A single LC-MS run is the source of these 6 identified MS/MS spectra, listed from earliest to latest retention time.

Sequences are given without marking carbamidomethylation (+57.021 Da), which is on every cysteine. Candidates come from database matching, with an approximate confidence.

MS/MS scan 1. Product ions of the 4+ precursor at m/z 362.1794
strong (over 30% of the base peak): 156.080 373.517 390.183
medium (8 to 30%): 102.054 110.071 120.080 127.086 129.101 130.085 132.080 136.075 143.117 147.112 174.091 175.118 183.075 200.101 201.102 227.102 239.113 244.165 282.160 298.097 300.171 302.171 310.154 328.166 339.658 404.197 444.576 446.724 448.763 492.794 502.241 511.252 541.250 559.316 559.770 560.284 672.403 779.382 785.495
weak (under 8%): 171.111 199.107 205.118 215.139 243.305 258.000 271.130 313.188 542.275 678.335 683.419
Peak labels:
  147.112 y(1)
  244.165 y(2)
  404.197 y(3)
  541.250 y(4)
  271.130 y(4)^2
  339.658 y(5)^2
  390.183 y(6)^2
  446.724 y(7)^2
  511.252 y(8)^2
  559.770 y(9)^2
  373.517 y(9)^3
  328.166 b(2)
  129.101 y(1)-H2O
  130.085 y(1)-NH3
  502.241 y(8)-H2O^2
  310.154 b(2)-H2O
  201.102 a(1)
  300.171 a(2)
  102.054 E immonium
  110.071 H immonium
Putative IDs:
1) [Acetyl]-WVPEITHHCPK (confidence 99%)
PTMs: acetylation on the N-terminus
Measured neutral mass: 1444.688 Da

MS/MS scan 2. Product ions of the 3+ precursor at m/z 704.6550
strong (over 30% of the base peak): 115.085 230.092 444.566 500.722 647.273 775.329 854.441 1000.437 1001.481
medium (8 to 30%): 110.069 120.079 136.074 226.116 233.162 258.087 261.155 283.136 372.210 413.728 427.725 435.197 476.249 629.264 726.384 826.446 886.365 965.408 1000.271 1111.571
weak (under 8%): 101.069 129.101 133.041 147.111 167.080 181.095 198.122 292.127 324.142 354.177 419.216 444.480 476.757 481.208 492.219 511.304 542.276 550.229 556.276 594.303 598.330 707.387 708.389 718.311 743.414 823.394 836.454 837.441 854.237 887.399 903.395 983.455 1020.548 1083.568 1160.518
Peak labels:
  147.111 y(1)
  435.197 y(3)
  550.229 y(4)
  647.273 y(5)
  324.142 y(5)^2
  718.311 y(6)
  775.329 y(7)
  903.395 y(8)
  1000.437 y(9)
  500.722 y(9)^2
  629.264 y(11)^2
  261.155 b(2)
  511.304 b(4)
  598.330 b(5)
  726.384 b(6)
  854.441 b(7)
  427.725 b(7)^2
  476.249 b(8)^2
  556.276 b(9)^2
  129.101 y(1)-H2O
  886.365 y(8)-NH3
  492.219 y(9)-NH3^2
  708.389 b(6)-H2O
  419.216 b(7)-NH3^2
  233.162 a(2)
  826.446 a(7)
  198.122 internal QP-CO
  226.116 internal QP
  230.092 internal PC-CO
  258.087 internal PC
  283.136 internal PQG
  481.208 internal HSQQ
  101.069 Q immonium
  110.069 H immonium
  120.079 F immonium
  133.041 C(cam) immonium
Putative IDs:
1) FLIHSQQPCPQGAPDCQK with an M+1 precursor (confidence 90%)
PTMs: only the fixed ones
Measured neutral mass: 2110.943 Da (M+1 peak)

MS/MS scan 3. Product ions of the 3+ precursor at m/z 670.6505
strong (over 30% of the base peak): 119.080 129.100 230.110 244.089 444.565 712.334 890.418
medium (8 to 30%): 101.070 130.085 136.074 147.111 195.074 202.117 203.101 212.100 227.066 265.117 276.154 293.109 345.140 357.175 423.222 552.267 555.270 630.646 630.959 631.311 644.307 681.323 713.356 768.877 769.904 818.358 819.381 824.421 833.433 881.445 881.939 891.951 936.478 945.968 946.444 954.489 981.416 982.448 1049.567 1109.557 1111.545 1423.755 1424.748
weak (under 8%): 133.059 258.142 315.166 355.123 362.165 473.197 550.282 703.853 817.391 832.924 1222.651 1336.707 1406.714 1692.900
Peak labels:
  147.111 y(1)
  276.154 y(2)
  423.222 y(3)
  552.267 y(4)
  818.358 y(6)
  981.416 y(7)
  555.270 y(8)^2
  712.334 y(11)^2
  768.877 y(12)^2
  832.924 y(13)^2
  890.418 y(14)^2
  230.110 b(2)
  345.140 b(3)
  473.197 b(4)
  129.100 y(1)-H2O
  130.085 y(1)-NH3
  258.142 y(2)-H2O
  824.421 y(13)-NH3^2
  212.100 b(2)-H2O
  202.117 a(2)
  315.166 internal ISN
  357.175 internal DQI
  101.070 Q immonium
  136.074 Y immonium
  833.433 y(13)^2 isotope
Putative IDs:
1) TQDQISNIKYHEEFEK with an M+1 precursor (confidence 90%)
PTMs: none
Measured neutral mass: 2008.930 Da (M+1 peak)

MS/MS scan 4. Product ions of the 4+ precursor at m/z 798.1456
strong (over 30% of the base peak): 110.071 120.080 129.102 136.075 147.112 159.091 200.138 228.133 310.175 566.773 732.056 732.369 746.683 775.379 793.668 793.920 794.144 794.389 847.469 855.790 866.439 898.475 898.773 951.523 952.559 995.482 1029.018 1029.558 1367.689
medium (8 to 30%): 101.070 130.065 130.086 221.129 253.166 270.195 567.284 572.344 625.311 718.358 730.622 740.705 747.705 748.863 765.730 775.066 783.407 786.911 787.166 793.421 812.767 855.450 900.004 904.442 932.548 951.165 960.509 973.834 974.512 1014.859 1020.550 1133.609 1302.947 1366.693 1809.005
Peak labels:
  147.112 y(1)
  310.175 y(2)
  866.439 y(6)
  995.482 y(7)
  566.773 y(8)^2
  746.683 y(17)^3
  270.195 b(2)
  951.523 b(8)
  1029.018 b(17)^2
  129.102 y(1)-H2O
  130.086 y(1)-NH3
  253.166 b(2)-NH3
  101.070 Q immonium
  110.071 H immonium
  120.080 F immonium
  136.075 Y immonium
  159.091 W immonium
Putative IDs:
1) LRPEVLQDLRENTEFTDHELQEWYK with an M+1 precursor (confidence 90%)
PTMs: none
Measured neutral mass: 3188.553 Da (M+1 peak)

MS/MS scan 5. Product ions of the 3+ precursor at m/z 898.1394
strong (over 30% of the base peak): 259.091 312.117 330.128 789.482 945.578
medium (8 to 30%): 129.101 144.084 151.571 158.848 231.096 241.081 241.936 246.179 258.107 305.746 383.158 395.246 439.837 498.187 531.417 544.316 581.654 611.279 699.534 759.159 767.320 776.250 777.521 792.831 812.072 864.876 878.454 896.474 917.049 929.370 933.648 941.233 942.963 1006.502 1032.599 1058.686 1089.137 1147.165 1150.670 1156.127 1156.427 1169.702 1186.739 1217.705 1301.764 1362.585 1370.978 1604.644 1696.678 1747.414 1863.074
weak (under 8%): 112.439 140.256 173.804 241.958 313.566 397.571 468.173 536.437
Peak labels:
  246.179 y(2)
  789.482 y(7)
  395.246 y(7)^2
  945.578 y(9)
  1186.739 y(11)
  1301.764 y(12)
  1089.137 y(20)^2
  259.091 b(2)
  330.128 b(3)
  129.101 y(1)-H2O
  1169.702 y(11)-NH3
  241.081 b(2)-H2O
  312.117 b(3)-H2O
  383.158 b(4)-H2O
  498.187 b(5)-H2O
  611.279 b(6)-H2O
  231.096 a(2)
  258.107 internal AAD
Putative IDs:
1) EEAADLSSLKSM[Oxidation]LDQLGVPLYAVVK (confidence 90%)
PTMs: oxidation on M12
Measured neutral mass: 2691.396 Da

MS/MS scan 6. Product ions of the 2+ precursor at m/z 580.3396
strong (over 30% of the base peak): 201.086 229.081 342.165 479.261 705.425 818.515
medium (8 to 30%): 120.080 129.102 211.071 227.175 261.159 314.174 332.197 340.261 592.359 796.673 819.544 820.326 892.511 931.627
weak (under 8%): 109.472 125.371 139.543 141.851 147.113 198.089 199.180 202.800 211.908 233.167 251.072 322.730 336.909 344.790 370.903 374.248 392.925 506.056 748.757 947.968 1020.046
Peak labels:
  147.113 y(1)
  261.159 y(2)
  332.197 y(3)
  479.261 y(4)
  705.425 y(6)
  818.515 y(7)
  229.081 b(2)
  342.165 b(3)
  129.102 y(1)-H2O
  211.071 b(2)-H2O
  201.086 a(2)
  314.174 a(3)
  199.180 internal II-CO
  227.175 internal II
  340.261 internal IIL
  120.080 F immonium
Putative IDs:
1) [Acetyl]-DAIILIFANK (confidence 95%)
PTMs: acetylation on the N-terminus
Measured neutral mass: 1158.665 Da

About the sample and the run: The analysed material came from Homo sapiens. enzyme=trypsin. For these spectra the fragmentation method was HCD.